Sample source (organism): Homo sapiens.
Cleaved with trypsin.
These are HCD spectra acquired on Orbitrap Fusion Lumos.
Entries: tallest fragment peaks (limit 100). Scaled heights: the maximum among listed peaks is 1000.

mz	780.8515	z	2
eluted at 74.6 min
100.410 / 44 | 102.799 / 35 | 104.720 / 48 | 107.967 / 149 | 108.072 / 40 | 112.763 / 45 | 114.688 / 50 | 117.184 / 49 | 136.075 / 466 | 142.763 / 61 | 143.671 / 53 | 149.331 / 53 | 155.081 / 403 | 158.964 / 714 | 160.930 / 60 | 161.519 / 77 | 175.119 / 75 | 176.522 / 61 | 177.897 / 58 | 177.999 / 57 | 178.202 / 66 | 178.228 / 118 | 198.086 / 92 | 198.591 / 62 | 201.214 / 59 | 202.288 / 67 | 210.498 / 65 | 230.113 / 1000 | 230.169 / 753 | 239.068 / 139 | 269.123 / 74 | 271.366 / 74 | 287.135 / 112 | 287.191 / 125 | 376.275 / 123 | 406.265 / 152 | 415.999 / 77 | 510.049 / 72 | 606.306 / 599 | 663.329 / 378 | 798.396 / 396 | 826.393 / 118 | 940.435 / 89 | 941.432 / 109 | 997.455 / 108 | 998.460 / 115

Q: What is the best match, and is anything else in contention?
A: [TMT6plex]-GFGDGYNGYGGGPGG
Probability correct: 99%

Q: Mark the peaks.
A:
ion	m/z
imm(Y)	136.075
GP internal	155.081
y3	230.113
tag ion	230.169
y4-18	269.123
y4	287.135
b1	287.191
a2	406.265
b4	606.306
b5	663.329
a6	798.396
b6	826.393
b7	940.435
b8	997.455
b8 M+1	998.460

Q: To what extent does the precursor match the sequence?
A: Calculated m/z 780.8495 implies an error of +2.6 ppm.

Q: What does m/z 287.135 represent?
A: That's y4 at m/z 287.135, in other words the last 4 residues (GPGG), charge 1+.